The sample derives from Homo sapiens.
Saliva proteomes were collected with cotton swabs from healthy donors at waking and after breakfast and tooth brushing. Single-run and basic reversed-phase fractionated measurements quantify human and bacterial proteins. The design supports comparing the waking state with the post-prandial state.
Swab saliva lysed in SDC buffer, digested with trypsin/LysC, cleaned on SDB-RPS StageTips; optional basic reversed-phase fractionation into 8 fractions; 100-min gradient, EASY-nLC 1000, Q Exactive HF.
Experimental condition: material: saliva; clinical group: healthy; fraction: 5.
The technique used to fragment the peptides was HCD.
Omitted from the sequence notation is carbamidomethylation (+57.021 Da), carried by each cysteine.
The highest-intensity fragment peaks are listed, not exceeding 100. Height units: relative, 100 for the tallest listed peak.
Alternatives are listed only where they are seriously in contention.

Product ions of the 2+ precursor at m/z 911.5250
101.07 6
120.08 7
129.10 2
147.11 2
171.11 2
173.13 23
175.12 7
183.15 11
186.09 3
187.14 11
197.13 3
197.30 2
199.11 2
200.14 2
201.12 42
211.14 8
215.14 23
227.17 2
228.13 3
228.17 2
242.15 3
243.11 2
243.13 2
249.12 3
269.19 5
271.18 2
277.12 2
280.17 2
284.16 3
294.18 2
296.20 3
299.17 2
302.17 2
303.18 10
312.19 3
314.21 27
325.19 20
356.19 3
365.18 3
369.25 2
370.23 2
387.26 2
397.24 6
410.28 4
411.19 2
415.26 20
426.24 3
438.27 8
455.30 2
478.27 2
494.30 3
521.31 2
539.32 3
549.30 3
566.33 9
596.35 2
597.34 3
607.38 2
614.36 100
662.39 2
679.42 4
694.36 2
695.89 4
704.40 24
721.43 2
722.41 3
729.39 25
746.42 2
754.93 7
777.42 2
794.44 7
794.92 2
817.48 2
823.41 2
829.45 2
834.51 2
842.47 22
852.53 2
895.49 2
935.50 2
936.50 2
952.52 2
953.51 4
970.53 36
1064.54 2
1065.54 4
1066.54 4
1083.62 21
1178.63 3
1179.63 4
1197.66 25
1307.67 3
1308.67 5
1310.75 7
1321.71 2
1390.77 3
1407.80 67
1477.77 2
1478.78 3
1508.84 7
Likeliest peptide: SLLTPLNLQIDPTIQR, probability 99%
PTMs: none; Chemical formula: C81H140N22O25; Monoisotopic mass: 1821.0360 Da; Error: -0.3 ppm; Share of listed intensity explained: 84%; Cleavages seen: 12 of 15; Source protein: Keratin, type II cytoskeletal 6A (KRT6A, P02538); Position in protein: 143-158; Species: Homo sapiens; Order taken from the database: S1-L2, P12-I14
Matched peaks: [(101.07, "imm Q"), (171.11, "int TP-CO"), (173.13, "a2"), (175.12, "y1"), (183.15, "int PL-CO"), (187.14, "int LT-CO"), (197.13, "int LT-H2O"), (199.11, "int TP"), (200.14, "int LN-CO"), (201.12, "b2"), (211.14, "int PL"), (215.14, "int LT"), (227.17, "int LL"), (228.13, "int LN"), (242.15, "int LQ"), (294.18, "int LTP-H2O"), (296.20, "b3-H2O"), (303.18, "y2"), (312.19, "int LTP"), (314.21, "b3"), (325.19, "int PLN"), (356.19, "int NLQ"), (387.26, "a4"), (397.24, "b4-H2O"), (415.26, "b4"), (426.24, "int TPLN"), (438.27, "int PLNL"), (494.30, "b5-H2O"), (566.33, "int PLNLQ"), (596.35, "y5-H2O"), (597.34, "y5-NH3"), (607.38, "b6-H2O"), (614.36, "y5"), (679.42, "int PLNLQI"), (695.89, "y12-NH3++"), (704.40, "y12++"), (721.43, "b7-H2O"), (722.41, "b7-NH3"), (729.39, "y6"), (746.42, "y13-NH3++"), (754.93, "y13++"), (834.51, "b8-H2O"), (842.47, "y7"), (852.53, "b8"), (952.52, "y8-H2O"), (953.51, "y8-NH3"), (970.53, "y8"), (1083.62, "y9"), (1197.66, "y10"), (1310.75, "y11"), (1390.77, "y12-NH3"), (1407.80, "y12"), (1508.84, "y13")]